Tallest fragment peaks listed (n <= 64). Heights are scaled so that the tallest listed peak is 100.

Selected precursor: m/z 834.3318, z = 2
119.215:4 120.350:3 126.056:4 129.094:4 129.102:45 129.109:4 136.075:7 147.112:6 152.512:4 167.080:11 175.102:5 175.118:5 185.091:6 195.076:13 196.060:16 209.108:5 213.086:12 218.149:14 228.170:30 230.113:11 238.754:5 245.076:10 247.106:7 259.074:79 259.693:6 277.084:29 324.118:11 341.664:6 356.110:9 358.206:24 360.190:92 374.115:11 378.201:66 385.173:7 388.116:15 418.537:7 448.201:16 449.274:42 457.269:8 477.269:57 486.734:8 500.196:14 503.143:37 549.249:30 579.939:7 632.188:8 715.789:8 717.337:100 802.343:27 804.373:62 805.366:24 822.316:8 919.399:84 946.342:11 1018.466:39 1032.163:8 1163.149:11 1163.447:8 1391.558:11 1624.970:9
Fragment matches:
m/z 147.112: y_1 +K
m/z 218.149: y_2 +A
m/z 448.201: y_4 +DD
m/z 549.249: y_5 +T
m/z 717.337: y_7 +PA
m/z 804.373: y_8 +S
m/z 919.399: y_9 +D
m/z 1018.466: y_10 +V
m/z 1391.558: y_13 +EDE
m/z 277.084: b_2 +EM[+15.9949]
m/z 129.102: y_1-H2O
m/z 213.086: b_2-CH4SO
m/z 259.074: b_2-H2O
m/z 388.116: b_3-H2O
m/z 503.143: b_4-H2O
m/z 632.188: b_5-H2O
m/z 167.080: internal SP-H2O
m/z 185.091: internal SP
m/z 245.076: internal ED
m/z 374.115: internal EDE
m/z 385.173: internal PATD
m/z 500.196: internal PATDD
Suggested sequence: EM[+15.9949]EDEVDSPATDDAK
Confidence in the match: near certain, 99%
Modifications: oxidation on M2; Theoretical neutral mass: 1666.6516 Da; Mass error: -1.5 ppm; Share of listed intensity explained: 52%; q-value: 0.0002; From protein: NPTN (MEDL_52578, A0A8S3UDJ7); Location: 350-364; Neutral mass: 1666.649 Da; Order not fixed by the main ion series: E1-M2, E3-E5, P9-A10

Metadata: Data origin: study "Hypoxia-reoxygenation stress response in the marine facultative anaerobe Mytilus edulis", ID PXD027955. organism=Mytilus edulis. The study tests how isolated mitochondria of the blue mussel respond to acute hypoxia-reoxygenation stress (10 min anoxia then 15 min reoxygenation) compared with normoxic controls. Enriched mitochondrial phosphoproteins were analysed by label-free LC-MS/MS in five biological replicates per condition. Experimental condition: material: digestive gland mitochondria; extract: phosphoprotein enrichment; treatment: hypoxia-reoxygenation (10 min anoxia, 15 min reoxygenation). The protein sample was treated with trypsin for digestion. Mass spectrometer: Q Exactive.